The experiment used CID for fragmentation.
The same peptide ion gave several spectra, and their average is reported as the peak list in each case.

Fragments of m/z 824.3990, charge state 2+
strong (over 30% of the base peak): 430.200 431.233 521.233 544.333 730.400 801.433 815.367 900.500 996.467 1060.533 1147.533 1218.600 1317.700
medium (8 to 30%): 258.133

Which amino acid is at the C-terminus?
R (arginine).

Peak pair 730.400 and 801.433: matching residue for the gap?
Observed difference: 71.033. Matching residue: alanine (A). Residue mass: 71.037.

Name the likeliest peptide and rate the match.
* ASGDVASC[Carbamidomethyl]VAWLQQR (high)

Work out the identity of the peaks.
430.200 -> b5, 431.233 -> y3, 730.400 -> y5, 801.433 -> y6, 900.500 -> y7, 1060.533 -> y8, 1218.600 -> y10, 1317.700 -> y11

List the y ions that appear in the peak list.
y3, y5, y6, y7, y8, y10 and y11.

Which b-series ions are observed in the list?
b5.

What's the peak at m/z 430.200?
m/z 430.200: b5, the first 5 residues (ASGDV), charge 1+.